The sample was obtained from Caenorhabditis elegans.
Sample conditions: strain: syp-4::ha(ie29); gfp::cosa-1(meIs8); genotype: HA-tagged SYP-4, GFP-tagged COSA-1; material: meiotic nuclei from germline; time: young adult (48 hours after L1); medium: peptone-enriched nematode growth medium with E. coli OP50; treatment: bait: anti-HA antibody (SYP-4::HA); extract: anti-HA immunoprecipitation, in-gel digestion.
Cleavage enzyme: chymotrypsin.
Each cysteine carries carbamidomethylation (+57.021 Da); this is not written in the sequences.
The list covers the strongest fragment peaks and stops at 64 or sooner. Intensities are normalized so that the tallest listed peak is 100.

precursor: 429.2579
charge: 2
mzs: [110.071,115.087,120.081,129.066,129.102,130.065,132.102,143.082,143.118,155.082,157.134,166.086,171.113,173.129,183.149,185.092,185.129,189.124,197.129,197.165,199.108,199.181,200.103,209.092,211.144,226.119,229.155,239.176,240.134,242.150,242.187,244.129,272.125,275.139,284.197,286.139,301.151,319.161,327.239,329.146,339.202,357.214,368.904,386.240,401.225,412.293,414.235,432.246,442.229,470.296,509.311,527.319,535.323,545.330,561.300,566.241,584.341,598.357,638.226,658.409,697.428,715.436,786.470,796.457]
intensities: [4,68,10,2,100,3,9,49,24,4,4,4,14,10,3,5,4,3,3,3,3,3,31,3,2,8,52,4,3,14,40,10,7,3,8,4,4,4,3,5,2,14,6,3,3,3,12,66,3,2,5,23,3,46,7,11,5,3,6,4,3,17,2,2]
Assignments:
a2	115.087
y4	432.246
b2	143.082
y5	545.330
int LK	242.187
b3	200.103
y5-H2O	527.319
y7	715.436
int AGL	242.150
int LKD	357.214
y2-H2O	171.113
y4-H2O	414.235
int KD	244.129
y1	132.102
int GLL	284.197
y6	658.409
y3-H2O	286.139
int KDG	301.151
y7-H2O	697.428
int GLLK	412.293
y2	189.124
int LLKD	470.296
int AG	129.066
y8	786.470
Top candidate: AAGLLKDGL, probability 99%
Molecular formula: C38H68N10O12
Mass error: -0.7 ppm
Explained intensity: 57%
Bond coverage: 7 of 8
From protein: Probable rRNA-processing protein EBP2 homolog (C18A3.3, Q09958)
Organism: Caenorhabditis elegans
Stretches of unproven order: K6-D7